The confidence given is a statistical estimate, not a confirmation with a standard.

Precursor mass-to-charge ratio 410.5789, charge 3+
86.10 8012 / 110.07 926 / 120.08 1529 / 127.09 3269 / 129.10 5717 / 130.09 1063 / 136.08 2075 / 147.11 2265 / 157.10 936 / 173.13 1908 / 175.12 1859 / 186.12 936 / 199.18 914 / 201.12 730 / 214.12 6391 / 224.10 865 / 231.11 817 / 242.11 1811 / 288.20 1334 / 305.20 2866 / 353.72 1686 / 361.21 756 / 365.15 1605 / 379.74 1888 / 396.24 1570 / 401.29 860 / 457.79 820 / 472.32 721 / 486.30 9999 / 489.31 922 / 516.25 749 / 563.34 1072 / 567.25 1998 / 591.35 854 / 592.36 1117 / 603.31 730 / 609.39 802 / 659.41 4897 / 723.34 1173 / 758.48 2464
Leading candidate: [+43.0058]-SKGGVVGIKVDK (very high, 99%)
PTMs: carbamylation on the N-terminus; Precursor mass error: +0.8 ppm; Cleavages seen: 7 of 11
Ion assignments:
486.30,y(10)(2+)
86.10,imm. L/I
214.12,int. GGV
129.10,y(1)-H2O
659.41,y(6)
758.48,y(7)
147.11,y(1)
379.74,y(7)(2+)
242.11,b(2)-NH3
130.09,y(1)-NH3
157.10,int. GV
186.12,int. KG
489.31,y(4)
457.79,y(9)(2+)
361.21,y(3)

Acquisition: Species sampled: Homo sapiens. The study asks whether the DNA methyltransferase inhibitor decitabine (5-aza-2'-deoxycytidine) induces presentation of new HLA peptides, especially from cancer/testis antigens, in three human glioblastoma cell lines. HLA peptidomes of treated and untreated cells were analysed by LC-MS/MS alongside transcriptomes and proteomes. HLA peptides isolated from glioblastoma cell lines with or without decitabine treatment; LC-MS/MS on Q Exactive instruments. Conditions of this sample: material: glioblastoma cell line cells. Fragmentation used: HCD.